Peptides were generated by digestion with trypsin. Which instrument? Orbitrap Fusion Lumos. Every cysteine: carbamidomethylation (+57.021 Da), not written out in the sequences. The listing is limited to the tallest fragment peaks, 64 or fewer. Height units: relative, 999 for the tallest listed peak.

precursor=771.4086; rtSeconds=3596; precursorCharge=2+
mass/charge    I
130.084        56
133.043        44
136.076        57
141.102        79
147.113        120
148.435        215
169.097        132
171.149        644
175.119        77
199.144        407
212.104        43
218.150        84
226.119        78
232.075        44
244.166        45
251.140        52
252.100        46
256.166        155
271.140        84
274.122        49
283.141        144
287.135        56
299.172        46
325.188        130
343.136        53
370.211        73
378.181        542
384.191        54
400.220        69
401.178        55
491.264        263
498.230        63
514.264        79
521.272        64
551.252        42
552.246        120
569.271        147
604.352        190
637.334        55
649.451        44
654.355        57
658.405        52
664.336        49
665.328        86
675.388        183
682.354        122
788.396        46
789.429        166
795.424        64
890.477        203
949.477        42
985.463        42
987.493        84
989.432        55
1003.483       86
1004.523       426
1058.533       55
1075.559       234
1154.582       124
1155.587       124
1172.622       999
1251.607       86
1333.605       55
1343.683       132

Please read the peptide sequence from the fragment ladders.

Precursor at m/z 771.4086 and 2+, hence neutral mass 1540.803 Da.

y series | from C-terminus | start H2O + H+ (19.018):
y1 147.113: +128.095 = K
y2 218.150: +71.037 = A
y3 378.181: +160.031 = C(+57.02)
y4 491.264: +113.083 = L/I
y5 604.352: +113.088 = L/I
y6 675.388: +71.036 = A
y7 789.429: +114.041 = N
y8 890.477: +101.048 = T
y9 1004.523: +114.046 = N
y10 1075.559: +71.036 = A
y11 1172.622: +97.063 = P
y13 1343.683: +171.061 = possibly G + N
Mass difference, last y ion to MH+: 198.13 = a mass that would fit V + V

b series, reading in from the N-terminus, initial value a proton (1.007):
b2 199.144: +198.137 = a mass that would fit V + V
b3 256.166: +57.022 = G
b4 370.211: +114.045 = N

Putting the steps together: <198.137>GNPANTNALLCAK. This is not a full sequence. Mass does not tell L from I, so L stands for either.

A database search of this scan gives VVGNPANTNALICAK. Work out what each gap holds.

VV accounts for the 198.137 gap (calc. 198.137).
Peptide mass: 1540.803 Da (calculated).

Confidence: near certain, 99%
Peaks accounted for:
y1-NH3: 130.084
C(cam) immonium: 133.043
internal PA-CO: 141.102
y1: 147.113
internal PA: 169.097
a2: 171.149
b2: 199.144
internal NP: 212.104
y2: 218.150
internal CA: 232.075
b3: 256.166
internal VGN: 271.140
internal IC: 274.122
internal NPA: 283.141
internal ANT: 287.135
internal NAL: 299.172
b4: 370.211
y3: 378.181
internal PANT: 384.191
internal TNAL: 400.220
internal ANTN: 401.178
y4: 491.264
internal PANTN: 498.230
b6-NH3: 521.272
internal PANTNA: 569.271
y5: 604.352
y6: 675.388
y7: 789.429
y8: 890.477
y9-NH3: 987.493
y9: 1004.523
y10-NH3: 1058.533
y10: 1075.559
y11-NH3: 1155.587
y11: 1172.622
y13: 1343.683